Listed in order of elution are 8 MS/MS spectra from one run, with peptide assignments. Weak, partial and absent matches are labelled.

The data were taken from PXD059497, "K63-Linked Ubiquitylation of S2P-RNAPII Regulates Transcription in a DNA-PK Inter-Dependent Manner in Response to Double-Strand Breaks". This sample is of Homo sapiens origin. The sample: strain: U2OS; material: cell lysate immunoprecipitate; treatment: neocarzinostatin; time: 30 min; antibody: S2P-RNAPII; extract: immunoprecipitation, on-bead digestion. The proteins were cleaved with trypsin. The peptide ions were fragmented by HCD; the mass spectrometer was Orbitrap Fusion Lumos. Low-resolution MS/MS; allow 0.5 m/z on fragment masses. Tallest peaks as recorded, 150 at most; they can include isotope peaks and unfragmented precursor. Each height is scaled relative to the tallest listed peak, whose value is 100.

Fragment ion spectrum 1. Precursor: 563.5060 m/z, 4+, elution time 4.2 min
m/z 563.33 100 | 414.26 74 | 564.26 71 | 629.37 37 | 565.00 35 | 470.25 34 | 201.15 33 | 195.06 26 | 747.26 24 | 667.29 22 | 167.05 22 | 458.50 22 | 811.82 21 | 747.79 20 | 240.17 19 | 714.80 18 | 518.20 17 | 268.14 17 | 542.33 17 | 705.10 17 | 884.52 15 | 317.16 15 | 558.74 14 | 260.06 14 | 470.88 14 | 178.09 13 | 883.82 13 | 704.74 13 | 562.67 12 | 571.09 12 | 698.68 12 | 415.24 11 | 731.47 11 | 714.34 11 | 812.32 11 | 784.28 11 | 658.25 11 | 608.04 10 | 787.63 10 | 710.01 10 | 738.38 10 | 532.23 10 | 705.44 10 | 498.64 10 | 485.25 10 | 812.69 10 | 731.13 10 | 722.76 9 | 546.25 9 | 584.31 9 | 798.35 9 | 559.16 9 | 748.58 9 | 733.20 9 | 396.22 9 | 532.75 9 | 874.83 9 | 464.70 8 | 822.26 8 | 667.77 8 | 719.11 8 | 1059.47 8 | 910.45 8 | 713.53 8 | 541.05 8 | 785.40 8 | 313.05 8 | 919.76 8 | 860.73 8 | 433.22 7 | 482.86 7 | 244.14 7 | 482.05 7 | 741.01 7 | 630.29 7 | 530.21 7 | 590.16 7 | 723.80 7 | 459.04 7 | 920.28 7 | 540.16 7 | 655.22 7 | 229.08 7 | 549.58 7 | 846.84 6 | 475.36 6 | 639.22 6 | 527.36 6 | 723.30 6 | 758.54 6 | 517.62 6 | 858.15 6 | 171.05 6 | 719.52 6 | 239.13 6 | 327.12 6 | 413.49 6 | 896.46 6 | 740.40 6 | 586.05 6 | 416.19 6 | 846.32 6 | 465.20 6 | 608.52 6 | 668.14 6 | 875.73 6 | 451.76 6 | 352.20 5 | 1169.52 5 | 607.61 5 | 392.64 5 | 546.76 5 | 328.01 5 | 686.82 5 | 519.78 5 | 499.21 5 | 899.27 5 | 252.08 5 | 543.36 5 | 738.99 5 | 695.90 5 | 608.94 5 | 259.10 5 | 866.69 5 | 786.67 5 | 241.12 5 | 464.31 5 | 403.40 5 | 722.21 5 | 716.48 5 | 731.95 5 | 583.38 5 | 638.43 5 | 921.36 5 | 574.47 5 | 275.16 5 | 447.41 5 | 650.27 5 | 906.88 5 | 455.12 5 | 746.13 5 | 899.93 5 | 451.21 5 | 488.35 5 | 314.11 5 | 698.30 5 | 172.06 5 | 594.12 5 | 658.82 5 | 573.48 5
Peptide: unassigned

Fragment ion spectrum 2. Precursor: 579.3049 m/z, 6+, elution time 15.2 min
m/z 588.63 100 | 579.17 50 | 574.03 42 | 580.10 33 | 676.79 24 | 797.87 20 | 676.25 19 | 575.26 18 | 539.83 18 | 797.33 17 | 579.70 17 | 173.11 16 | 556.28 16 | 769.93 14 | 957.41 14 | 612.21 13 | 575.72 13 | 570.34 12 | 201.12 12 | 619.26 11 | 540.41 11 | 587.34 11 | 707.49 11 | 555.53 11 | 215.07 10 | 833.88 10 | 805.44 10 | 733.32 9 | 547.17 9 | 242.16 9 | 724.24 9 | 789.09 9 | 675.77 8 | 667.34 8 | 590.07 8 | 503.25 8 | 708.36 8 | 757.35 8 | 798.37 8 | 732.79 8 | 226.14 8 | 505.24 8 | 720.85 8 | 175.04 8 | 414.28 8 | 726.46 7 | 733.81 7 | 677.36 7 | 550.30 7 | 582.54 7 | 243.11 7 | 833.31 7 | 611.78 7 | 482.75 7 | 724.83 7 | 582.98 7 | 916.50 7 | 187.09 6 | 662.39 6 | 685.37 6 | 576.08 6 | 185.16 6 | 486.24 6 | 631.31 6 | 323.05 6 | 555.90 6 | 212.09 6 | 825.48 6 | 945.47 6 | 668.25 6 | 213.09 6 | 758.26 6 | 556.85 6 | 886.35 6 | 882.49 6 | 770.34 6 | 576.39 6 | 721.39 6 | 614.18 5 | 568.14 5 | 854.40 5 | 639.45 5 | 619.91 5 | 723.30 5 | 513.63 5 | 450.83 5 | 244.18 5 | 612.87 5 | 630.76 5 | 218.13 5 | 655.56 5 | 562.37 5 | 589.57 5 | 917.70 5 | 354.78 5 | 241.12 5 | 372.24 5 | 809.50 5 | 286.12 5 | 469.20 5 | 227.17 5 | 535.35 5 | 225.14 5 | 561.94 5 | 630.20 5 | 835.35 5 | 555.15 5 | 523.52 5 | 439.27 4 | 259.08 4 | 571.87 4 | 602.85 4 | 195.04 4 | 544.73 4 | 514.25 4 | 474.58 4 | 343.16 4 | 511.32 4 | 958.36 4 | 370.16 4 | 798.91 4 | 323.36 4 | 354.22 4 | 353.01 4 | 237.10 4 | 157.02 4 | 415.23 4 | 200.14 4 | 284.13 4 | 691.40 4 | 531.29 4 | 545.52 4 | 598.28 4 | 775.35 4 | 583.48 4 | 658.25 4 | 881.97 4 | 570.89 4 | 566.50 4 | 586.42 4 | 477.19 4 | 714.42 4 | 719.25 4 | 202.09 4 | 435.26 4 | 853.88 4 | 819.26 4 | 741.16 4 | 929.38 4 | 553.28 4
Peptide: LKHQKEAEEEELEIPPQYQAGGSGIHRPVAK with an M+2 precursor
Estimated probability: 98%
Chemical formula: C152H242N44O49 | Calculated mass: 3467.7797 Da | Explained intensity: 19% | Taxon: Homo sapiens
Assignments: 201.12 y2-NH3, 218.13 y2, 242.16 b2, 414.28 y4, 539.83 y11²⁺, 556.28 y16³⁺, 570.34 y5, 588.63 y17³⁺, 676.25 b11²⁺, 707.49 y6, 797.33 b13²⁺, 833.88 y16²⁺

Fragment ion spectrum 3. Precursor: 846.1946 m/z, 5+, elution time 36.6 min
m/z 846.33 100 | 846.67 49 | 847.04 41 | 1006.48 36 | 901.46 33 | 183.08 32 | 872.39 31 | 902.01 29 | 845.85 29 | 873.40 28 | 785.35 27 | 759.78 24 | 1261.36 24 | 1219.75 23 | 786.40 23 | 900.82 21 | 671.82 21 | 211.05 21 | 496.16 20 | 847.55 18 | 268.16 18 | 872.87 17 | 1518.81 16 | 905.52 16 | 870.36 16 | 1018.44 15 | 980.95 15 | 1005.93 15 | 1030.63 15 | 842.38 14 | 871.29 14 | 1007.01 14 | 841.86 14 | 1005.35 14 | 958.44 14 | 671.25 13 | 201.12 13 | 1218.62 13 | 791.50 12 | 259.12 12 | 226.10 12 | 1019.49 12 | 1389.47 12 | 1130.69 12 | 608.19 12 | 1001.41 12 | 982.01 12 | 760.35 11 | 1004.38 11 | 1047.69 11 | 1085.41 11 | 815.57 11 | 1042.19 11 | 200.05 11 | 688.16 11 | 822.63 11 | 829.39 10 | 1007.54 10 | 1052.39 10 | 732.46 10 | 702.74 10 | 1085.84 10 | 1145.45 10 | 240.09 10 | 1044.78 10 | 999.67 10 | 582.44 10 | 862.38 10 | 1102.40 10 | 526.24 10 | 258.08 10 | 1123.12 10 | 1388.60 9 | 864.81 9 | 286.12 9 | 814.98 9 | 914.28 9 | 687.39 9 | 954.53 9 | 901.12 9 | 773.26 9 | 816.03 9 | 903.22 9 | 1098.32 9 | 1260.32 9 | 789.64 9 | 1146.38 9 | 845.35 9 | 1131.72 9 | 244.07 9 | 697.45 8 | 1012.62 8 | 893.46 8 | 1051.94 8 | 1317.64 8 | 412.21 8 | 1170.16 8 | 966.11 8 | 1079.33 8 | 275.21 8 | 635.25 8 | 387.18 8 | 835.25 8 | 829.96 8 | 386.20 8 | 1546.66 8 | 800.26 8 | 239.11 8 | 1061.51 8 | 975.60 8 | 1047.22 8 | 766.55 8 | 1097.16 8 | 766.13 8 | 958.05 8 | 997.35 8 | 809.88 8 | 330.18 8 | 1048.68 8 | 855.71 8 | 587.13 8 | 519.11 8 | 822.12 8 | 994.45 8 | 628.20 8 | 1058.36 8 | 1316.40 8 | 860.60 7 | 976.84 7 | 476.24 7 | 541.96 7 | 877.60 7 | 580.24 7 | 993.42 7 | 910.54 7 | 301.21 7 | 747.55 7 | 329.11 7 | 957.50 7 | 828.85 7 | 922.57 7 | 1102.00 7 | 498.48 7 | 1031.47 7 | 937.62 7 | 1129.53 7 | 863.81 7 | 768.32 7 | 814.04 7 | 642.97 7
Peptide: GAAEEEQQDSGSEPRGDEDDIPLGPQSNVSLLDQHQHLK with an M+1 precursor
Estimated probability: 40%
Alternative assignments: GAAEEEQQDSGSEPRGDEDDIPLGPQ[+0.9840]SNVSLLDQHQHLK (confidence 20%); GAAEEEQQDSGSEPRGDEDDIPLGPQSN[+0.9840]VSLLDQHQHLK (confidence 15%)
Assignments under the best match: 200.05 b3, 329.11 b4, 587.13 b6, 842.38 precursor-H2O⁵⁺, 872.39 b17²⁺ or y15²⁺, 901.12 y16²⁺, 905.52 y7, 958.44 b9, 994.45 b19²⁺, 1018.44 y8, 1019.49 y8 iso1, 1051.94 b20²⁺, 1102.40 b11, 1218.62 y10, 1317.64 y11, 1518.81 y13

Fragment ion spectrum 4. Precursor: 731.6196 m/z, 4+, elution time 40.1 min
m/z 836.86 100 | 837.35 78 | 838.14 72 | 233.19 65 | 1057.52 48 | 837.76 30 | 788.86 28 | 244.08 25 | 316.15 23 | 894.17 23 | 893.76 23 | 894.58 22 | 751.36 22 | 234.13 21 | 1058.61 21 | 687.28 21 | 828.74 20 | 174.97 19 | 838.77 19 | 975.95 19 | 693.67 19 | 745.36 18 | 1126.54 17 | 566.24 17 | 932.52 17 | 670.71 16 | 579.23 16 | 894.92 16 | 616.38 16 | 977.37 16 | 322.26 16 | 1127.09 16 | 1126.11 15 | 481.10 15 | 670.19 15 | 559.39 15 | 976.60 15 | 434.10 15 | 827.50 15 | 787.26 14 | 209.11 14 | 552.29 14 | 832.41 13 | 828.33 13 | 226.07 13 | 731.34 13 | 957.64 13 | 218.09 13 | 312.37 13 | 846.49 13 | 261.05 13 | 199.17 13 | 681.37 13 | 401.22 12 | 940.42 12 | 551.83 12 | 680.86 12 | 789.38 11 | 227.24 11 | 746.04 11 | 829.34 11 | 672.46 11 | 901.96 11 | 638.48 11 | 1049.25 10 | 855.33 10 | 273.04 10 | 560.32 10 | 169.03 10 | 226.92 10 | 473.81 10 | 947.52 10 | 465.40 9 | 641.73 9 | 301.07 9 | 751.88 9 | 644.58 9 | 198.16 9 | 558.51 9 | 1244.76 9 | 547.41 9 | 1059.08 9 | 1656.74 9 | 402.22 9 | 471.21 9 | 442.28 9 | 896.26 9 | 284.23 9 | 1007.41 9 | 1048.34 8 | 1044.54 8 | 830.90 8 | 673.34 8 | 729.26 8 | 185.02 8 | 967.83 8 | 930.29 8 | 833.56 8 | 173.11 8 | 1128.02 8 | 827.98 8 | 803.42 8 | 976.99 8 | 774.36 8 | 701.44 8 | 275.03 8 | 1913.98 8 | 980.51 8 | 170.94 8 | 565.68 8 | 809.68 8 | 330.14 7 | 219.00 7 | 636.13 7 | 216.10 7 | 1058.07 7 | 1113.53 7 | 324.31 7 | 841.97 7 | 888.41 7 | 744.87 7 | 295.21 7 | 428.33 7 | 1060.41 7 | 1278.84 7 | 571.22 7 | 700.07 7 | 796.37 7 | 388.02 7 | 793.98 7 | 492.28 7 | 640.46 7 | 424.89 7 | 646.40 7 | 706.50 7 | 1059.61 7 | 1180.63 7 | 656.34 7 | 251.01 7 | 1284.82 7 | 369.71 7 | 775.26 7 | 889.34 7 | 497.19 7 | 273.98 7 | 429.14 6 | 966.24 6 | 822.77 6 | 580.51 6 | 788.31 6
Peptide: KDPAFLHYYDPSKEENRPVGGFSLR with an M+1 precursor
Estimated probability: 99%
Chemical formula: C133H196N36O39 | Calculated mass: 2921.4460 Da | Explained intensity: 22% | Taxon: Homo sapiens
Assignments: 174.97 y1, 216.10 a2, 226.07 b2-H2O, 244.08 b2, 551.83 y10²⁺, 559.39 b5, 579.23 y5, 616.38 y11²⁺, 672.46 b6, 680.86 y12²⁺, 744.87 y13²⁺, 751.36 y19³⁺, 788.86 y14²⁺ or y20³⁺, 827.98 y15-H2O²⁺, 832.41 y8, 833.56 y8 iso1, 836.86 y15²⁺, 846.49 b14²⁺, 901.96 b15-H2O²⁺, 975.95 y17²⁺, 1057.52 y18²⁺, 1126.54 y19²⁺

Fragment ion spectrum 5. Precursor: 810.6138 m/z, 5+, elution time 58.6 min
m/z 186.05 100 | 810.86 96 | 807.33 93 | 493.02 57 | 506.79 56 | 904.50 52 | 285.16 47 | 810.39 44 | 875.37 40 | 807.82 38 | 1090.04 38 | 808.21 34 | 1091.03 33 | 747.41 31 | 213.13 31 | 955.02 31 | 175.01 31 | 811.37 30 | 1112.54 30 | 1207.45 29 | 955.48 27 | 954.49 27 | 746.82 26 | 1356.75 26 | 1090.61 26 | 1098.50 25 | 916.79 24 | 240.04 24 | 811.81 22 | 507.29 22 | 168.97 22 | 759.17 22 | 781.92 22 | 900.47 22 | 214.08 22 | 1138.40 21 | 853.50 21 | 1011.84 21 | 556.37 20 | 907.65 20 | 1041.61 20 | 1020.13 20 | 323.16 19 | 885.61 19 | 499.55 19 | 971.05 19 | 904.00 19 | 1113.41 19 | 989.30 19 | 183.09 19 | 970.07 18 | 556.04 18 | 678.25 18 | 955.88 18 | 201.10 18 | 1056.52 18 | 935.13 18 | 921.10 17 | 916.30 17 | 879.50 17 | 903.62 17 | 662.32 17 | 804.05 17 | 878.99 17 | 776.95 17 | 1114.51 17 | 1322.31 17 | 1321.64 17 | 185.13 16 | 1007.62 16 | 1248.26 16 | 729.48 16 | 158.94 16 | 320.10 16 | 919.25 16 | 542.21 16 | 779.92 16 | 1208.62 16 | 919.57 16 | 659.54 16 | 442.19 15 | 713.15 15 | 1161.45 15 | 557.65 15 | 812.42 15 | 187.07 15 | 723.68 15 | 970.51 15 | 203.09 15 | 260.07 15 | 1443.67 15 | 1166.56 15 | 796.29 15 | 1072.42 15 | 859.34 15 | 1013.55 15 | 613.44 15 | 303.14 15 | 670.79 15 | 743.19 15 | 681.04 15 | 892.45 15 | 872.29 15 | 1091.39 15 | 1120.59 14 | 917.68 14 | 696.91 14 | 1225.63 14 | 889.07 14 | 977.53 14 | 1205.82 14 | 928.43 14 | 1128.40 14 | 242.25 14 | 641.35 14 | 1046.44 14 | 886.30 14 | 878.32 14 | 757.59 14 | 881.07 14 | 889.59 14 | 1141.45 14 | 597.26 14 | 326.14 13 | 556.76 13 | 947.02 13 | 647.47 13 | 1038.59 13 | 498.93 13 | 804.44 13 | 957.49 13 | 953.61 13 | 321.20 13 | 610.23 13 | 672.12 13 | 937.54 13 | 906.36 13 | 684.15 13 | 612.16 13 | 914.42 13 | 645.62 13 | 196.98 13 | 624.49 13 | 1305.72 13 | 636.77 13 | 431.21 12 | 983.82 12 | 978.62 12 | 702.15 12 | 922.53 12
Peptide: ANVMSSQLHSLTHFSDISALTGGTVHLDEDQNPIKKR with an M+2 precursor
Estimated probability: 98%
Chemical formula: C173H280N52O58S | Calculated mass: 4046.0280 Da | Explained intensity: 10% | Taxon: Homo sapiens
Assignments: 175.01 y1, 186.05 b2, 285.16 b3, 303.14 y2, 431.21 y3, 641.35 y5, 875.37 y15²⁺ or y24-H2O³⁺, 935.13 b17²⁺, 1090.04 y20²⁺

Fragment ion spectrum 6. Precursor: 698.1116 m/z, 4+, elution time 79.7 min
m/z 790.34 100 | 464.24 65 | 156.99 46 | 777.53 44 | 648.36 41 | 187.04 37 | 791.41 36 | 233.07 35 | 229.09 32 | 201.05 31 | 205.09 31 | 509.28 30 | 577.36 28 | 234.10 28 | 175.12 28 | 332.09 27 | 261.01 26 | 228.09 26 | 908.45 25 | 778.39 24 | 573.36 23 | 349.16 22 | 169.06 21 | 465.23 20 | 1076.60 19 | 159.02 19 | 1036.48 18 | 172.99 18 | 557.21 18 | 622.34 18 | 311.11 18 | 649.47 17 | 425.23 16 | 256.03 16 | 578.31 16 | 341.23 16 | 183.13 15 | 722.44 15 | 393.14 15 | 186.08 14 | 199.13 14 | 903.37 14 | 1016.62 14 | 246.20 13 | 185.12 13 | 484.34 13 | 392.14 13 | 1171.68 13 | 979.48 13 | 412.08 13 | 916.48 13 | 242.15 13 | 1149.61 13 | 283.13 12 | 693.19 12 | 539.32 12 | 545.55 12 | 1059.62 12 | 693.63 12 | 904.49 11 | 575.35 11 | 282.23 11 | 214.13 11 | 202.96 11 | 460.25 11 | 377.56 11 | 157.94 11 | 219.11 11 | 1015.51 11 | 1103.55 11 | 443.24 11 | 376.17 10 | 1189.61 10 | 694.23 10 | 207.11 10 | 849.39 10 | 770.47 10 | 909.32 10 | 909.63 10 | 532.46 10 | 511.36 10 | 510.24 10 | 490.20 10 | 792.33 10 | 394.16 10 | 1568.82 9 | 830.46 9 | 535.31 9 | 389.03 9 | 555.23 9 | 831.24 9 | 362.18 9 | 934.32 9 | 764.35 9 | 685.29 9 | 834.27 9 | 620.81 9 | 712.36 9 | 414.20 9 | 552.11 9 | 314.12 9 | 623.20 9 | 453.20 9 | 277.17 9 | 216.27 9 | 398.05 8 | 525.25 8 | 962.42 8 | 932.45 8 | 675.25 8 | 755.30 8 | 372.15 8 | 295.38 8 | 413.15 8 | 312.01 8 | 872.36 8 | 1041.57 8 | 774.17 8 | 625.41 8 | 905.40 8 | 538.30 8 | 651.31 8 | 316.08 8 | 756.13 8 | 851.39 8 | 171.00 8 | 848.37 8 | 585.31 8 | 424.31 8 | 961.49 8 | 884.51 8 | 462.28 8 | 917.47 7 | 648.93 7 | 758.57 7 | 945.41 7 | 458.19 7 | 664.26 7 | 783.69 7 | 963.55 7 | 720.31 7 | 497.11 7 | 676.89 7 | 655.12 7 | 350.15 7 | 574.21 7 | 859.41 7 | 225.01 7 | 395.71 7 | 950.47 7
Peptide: TMVQLFEKGYGKDAAGIAMEAIAFAR with an M+1 precursor
Estimated probability: 99%
Chemical formula: C125H198N32O36S2 | Calculated mass: 2787.4088 Da | Explained intensity: 27% | Taxon: Homo sapiens
Assignments: 175.12 y1, 205.09 a2, 228.09 y2-H2O, 229.09 y2-NH3, 233.07 b2, 246.20 y2, 314.12 b3-H2O, 332.09 b3, 376.17 y3-NH3, 393.14 y3, 460.25 b4, 464.24 y4, 465.23 y4 iso1, 573.36 b5, 574.21 b5 iso1, 577.36 y5, 648.36 y6, 720.31 b6, 777.53 y7, 778.39 y7 iso1, 849.39 b7, 908.45 y8, 909.32 y8 iso1, 962.42 y9-NH3, 979.48 y9, 1149.61 y11, 1568.82 b14

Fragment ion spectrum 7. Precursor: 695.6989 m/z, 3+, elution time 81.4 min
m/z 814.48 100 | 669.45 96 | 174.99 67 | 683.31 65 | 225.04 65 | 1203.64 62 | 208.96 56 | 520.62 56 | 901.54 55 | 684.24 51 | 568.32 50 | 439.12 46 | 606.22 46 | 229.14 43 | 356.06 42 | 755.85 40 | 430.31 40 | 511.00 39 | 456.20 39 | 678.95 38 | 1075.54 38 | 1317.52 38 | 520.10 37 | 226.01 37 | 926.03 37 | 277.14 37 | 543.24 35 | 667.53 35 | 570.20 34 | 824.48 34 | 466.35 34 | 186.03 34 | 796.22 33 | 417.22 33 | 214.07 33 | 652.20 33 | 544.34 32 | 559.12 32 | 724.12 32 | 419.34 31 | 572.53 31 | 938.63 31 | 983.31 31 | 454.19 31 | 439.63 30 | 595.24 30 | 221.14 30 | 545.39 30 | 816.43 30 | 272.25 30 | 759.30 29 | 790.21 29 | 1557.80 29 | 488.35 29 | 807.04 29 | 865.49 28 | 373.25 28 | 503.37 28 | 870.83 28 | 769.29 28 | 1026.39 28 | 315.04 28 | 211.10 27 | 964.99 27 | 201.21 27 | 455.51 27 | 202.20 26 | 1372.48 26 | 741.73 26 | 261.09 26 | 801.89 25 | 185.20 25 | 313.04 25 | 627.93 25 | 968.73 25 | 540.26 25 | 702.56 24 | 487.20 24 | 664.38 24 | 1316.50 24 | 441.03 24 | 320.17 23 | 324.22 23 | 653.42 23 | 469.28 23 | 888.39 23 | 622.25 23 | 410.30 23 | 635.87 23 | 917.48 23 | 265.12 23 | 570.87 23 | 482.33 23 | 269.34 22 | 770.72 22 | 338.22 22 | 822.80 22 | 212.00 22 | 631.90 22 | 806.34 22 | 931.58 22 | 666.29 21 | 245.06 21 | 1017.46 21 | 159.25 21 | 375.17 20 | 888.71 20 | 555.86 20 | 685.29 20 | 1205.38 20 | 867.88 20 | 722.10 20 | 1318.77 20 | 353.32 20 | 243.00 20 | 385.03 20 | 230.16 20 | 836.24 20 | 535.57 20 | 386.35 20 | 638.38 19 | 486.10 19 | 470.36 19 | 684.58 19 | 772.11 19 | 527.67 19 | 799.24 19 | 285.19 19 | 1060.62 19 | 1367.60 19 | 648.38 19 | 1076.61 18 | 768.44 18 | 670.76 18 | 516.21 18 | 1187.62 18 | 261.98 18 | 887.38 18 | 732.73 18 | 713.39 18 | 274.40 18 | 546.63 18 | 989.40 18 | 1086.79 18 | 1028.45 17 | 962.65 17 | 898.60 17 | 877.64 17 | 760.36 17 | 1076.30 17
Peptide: NNKVNVVLQNFMYTMLR with an M+1 precursor
Estimated probability: 99%
Chemical formula: C92H150N26O25S2 | Calculated mass: 2083.0707 Da | Explained intensity: 16% | Taxon: Homo sapiens
Assignments: 174.99 y1, 211.10 b2-H2O, 229.14 b2, 385.03 b7²⁺, 419.34 y3, 456.20 b4, 520.10 y4, 570.20 b5, 635.87 b11²⁺, 669.45 b6, 683.31 y5, 768.44 b7, 814.48 y6, 1075.54 y8, 1203.64 y9

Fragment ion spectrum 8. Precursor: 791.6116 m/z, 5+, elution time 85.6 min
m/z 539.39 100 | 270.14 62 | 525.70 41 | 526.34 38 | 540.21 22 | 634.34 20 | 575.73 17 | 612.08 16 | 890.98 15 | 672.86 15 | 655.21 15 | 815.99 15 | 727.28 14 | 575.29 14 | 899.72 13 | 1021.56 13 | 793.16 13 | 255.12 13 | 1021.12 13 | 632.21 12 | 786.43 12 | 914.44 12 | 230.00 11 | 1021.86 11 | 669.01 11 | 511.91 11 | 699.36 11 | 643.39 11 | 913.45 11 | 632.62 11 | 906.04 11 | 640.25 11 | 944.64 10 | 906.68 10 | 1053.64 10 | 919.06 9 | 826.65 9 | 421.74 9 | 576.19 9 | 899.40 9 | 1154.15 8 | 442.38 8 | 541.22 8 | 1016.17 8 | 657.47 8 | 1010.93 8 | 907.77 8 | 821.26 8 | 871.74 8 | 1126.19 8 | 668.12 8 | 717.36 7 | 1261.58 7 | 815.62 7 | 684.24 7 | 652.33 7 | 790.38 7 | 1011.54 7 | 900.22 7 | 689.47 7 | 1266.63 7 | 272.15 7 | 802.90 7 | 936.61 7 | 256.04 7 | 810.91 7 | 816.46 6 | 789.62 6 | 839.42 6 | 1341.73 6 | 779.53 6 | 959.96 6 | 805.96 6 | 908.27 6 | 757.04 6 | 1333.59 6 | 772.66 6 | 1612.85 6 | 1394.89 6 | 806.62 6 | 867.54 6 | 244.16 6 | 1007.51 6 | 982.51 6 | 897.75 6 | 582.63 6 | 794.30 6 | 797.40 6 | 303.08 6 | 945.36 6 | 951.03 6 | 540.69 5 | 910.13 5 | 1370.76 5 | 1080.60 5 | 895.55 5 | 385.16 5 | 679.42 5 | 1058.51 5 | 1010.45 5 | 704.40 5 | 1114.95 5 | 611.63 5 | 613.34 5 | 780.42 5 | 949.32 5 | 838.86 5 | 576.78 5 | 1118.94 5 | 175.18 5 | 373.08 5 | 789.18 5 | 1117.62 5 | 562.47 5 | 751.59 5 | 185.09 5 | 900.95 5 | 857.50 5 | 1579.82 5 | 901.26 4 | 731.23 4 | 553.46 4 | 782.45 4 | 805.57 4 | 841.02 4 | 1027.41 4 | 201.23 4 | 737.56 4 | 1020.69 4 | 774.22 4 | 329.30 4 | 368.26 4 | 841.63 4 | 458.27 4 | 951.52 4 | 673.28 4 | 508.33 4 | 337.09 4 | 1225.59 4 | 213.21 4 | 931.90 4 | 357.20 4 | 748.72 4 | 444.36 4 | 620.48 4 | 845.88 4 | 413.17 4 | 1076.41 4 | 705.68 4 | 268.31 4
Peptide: RNEQN[+0.9840]GAAAHVIAEDVKLLQFHVATMVDNELPGLPR
Estimated probability: 75%
Alternative assignments: RN[+0.9840]EQNGAAAHVIAEDVKLLQFHVATMVDNELPGLPR (confidence 15%)
Taxon: Homo sapiens
Assignments under the best match: 175.18 y1, 255.12 y2-NH3, 270.14 y5²⁺, 272.15 y2, 385.16 y3, 421.74 b8²⁺, 442.38 y4, 525.70 b10²⁺, 539.39 y5, 540.21 y5 iso1, 575.73 b11²⁺, 632.21 b12²⁺, 634.34 y6-H2O or b18-H2O³⁺, 640.25 b18³⁺, 643.39 b5, 652.33 y6, 895.55 y8, 913.45 b9, 1016.17 b19²⁺, 1333.59 b13, 1341.73 y12